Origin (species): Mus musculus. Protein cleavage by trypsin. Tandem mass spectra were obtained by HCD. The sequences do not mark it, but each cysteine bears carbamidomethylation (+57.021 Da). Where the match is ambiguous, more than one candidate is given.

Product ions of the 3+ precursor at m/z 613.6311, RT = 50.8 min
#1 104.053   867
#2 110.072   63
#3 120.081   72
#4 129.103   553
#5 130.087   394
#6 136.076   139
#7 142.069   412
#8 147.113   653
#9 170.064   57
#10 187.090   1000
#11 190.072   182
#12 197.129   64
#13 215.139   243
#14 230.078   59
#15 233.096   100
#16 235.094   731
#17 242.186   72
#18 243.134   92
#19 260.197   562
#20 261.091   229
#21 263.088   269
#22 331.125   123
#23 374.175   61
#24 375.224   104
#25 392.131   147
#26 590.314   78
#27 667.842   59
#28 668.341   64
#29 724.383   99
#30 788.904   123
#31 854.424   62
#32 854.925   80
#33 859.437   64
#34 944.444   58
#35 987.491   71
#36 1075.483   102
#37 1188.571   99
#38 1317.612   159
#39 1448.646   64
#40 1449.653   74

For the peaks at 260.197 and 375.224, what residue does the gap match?
That is a gap of 115.027, so it matches aspartate (D) (residue mass 115.027).

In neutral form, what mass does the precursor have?
1837.871 Da, the result of (m/z minus 1.00728) times 3.

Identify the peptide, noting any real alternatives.
MMEIMTREVQTNDLK
Estimated probability: 99%

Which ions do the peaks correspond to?
  104.053 imm. M
  129.103 y1-18
  130.087 y1-17
  147.113 y1
  215.139 EI-28 internal
  230.078 ND internal
  233.096 MT internal
  235.094 a2
  242.186 y2-18
  243.134 EI internal
  260.197 y2
  261.091 ME internal
  263.088 b2
  331.125 TND internal
  374.175 MEI internal
  375.224 y3
  392.131 b3
  590.314 y5
  667.842 y11^2
  668.341 y11^2 isotope
  724.383 y12^2
  788.904 y13^2
  854.424 y14^2
  854.925 y14^2 isotope

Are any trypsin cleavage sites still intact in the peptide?
No cut occurred after R7, so the count is 1.